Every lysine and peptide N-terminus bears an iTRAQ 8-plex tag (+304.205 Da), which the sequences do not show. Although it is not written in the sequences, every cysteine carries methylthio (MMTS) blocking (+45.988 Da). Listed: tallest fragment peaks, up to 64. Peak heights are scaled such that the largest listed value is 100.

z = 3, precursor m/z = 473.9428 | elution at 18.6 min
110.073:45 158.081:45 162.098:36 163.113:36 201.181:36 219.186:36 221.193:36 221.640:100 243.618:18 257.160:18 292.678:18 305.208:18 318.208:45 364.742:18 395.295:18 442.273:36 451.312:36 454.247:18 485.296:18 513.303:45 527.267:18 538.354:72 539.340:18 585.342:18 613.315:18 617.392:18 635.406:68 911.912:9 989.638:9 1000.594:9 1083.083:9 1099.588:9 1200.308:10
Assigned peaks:
| m/z | ion |
|---|---|
| 451.312 | y1 +K |
| 538.354 | y2 +S |
| 635.406 | y3 +P |
| 318.208 | y3++ |
| 442.273 | b1 +H |
| 221.640 | b1++ |
| 513.303 | b2 +A |
| 257.160 | b2++ |
| 292.678 | b3++ +A |
| 617.392 | y3-H2O |
| 110.073 | H immonium |
Match: HAASNPSK, confident, 98%
Modifications: only the fixed ones; Elemental formula: C47[13C]14H102N18[15N]2O18; Calculated mass: 1418.8091 Da; Precursor mass error: -1.8 ppm; Backbone bonds with an ion: 6 of 7; From protein: Heterogeneous nuclear ribonucleoprotein U-like protein 1 (HNRNPUL1, Q9BUJ2); Protein positions: 441-448; Species: Homo sapiens; Neutral mass: 1418.807 Da

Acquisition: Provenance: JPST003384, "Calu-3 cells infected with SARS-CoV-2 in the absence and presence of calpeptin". organism=Homo sapiens. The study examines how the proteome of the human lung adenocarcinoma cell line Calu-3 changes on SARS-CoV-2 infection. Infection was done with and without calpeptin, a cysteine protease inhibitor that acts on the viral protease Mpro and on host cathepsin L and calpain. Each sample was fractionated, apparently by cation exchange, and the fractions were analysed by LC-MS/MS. The sample: strain: Calu-3; material: cells. Proteolysis: trypsin. Data were collected on TripleTOF 5600.